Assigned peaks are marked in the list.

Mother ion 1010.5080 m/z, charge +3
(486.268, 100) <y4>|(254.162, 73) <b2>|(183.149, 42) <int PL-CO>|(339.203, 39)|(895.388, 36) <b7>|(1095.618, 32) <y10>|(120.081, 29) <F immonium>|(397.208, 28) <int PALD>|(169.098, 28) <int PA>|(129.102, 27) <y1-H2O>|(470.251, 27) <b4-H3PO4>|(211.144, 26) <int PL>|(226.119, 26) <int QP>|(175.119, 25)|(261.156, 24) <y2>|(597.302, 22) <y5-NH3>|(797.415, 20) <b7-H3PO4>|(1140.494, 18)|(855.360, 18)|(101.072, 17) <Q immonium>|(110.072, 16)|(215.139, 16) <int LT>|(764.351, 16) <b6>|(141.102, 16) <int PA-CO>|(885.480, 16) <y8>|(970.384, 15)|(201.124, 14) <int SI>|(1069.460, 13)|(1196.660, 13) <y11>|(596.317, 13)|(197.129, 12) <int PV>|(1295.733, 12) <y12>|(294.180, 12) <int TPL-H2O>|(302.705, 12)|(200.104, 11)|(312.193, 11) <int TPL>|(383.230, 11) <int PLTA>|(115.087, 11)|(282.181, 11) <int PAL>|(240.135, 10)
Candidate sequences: {"RPS(+79.97)FPVMPALDENSIVTPLTAVQPQNK": "strong, 90%"}
PTMs: phosphorylation on S3
Chemical formula: C131H214N35O43PS
Error: -2.4 ppm
Intensity explained: 78%
Cleavages seen: 9 of 26
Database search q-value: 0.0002

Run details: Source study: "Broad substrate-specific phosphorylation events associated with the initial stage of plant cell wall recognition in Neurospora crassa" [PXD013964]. The biological source of the sample is Neurospora crassa. Sample conditions: strain: FGSC 2489; genotype: wild type; medium: Vogel's salts, pre-grown on 2% sucrose; treatment: D-galacturonic acid + L-rhamnose; dose: 1 mM each; time: 2 minute; extract: IMAC phosphopeptide enrichment. Enzyme: trypsin. What were the spectra measured on? Q Exactive.